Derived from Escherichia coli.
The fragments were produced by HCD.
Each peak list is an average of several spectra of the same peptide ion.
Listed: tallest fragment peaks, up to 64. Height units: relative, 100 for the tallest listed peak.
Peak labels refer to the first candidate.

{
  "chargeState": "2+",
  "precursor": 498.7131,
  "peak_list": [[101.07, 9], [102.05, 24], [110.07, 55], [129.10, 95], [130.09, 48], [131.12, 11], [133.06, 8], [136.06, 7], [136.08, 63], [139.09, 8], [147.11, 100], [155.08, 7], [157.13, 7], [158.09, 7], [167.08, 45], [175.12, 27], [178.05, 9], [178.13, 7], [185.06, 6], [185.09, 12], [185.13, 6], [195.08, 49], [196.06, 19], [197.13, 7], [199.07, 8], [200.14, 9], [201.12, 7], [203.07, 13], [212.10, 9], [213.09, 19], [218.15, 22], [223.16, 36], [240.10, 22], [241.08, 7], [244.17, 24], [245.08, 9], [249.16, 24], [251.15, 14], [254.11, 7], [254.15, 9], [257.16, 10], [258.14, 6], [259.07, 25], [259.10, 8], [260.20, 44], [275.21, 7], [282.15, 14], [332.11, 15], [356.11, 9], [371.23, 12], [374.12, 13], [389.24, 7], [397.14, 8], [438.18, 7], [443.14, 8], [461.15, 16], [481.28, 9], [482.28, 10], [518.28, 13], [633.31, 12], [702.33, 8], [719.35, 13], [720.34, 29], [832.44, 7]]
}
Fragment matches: 147.11 (y1+) | 129.10 (y1-H2O+) | 130.09 (y1-NH3+) | 260.20 (y2+) | 720.34 (y6+) | 259.07 (b2-H2O+) | 102.05 (a1+) | 213.09 (b2-CH4SO+) | 461.15 (internal SDEE) | 332.11 (internal SDE) | 374.12 (internal DEE) | 518.28 (y4+) | 371.23 (y3-H2O+) | 633.31 (y5+) | 356.11 (internal DEE-H2O) | 702.33 (y6-H2O+) | 389.24 (y3+)
Proposed peptides:
- EM[Oxidation]SDEELK, 0.99
Bonds covered: 6 of 7
Protein: Uncharacterized protein YjaG (yjaG, P32680)
Position in protein: 138-145
Residues the ladder does not order: E1-M2